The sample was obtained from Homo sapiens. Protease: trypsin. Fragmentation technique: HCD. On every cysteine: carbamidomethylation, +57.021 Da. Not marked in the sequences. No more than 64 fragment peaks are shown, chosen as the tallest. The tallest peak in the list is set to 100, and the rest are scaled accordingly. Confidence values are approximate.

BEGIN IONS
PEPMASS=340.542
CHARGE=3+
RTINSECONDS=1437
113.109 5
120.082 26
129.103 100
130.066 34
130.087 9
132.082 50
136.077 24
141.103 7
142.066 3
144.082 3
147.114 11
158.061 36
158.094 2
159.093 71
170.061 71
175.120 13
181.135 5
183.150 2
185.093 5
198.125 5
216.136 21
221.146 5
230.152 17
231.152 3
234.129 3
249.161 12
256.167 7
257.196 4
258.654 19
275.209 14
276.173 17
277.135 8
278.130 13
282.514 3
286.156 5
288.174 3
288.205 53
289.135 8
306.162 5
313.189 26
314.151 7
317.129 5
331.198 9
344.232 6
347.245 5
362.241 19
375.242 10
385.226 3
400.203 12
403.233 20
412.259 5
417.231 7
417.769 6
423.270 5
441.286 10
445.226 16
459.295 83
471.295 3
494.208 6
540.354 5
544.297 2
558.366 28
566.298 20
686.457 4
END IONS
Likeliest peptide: WFKVPSKK - 99%
Calculated monoisotopic mass: 1018.5964 Da
Intensity explained: 46%
Bond coverage: 6 of 7
Order taken from the database: W1-F2
Labelled peaks:
* 147.114 = y1+
* 275.209 = y2+
* 362.241 = y3+
* 459.295 = y4+
* 230.152 = y4++
* 558.366 = y5+
* 686.457 = y6+
* 129.103 = y1-H2O+
* 130.087 = y1-NH3+
* 344.232 = y3-H2O+
* 441.286 = y4-H2O+
* 221.146 = y4-H2O++
* 540.354 = y5-H2O+
* 445.226 = b3-NH3+
* 544.297 = b4-NH3+
* 306.162 = a2+
* 313.189 = internal PSK
* 375.242 = internal FKV
* 412.259 = internal KVPS
* 120.082 = Imm-F
* 159.093 = Imm-W